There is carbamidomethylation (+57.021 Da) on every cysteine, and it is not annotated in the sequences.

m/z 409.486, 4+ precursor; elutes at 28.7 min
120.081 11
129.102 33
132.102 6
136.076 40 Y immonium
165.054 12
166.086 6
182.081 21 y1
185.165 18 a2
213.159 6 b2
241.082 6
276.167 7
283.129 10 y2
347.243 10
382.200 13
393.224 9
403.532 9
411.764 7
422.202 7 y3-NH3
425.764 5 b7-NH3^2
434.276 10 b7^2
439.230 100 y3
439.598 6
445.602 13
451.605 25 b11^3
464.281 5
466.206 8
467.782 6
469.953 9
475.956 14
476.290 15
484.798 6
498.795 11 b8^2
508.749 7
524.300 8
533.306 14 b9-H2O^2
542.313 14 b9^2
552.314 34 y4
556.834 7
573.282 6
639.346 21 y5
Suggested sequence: LVRKIQEESLRTY
P(correct): 0.99
Monoisotopic mass: 1633.9152 Da
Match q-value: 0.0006
Observed mass: 1633.915 Da

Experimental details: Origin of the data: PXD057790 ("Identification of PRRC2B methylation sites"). The biological source of the sample is Homo sapiens. Sample details: strain: HEK 293T; extract: chymotrypsin digest. Enzyme: chymotrypsin. Instrument used: Q Exactive. Fragmentation used: HCD.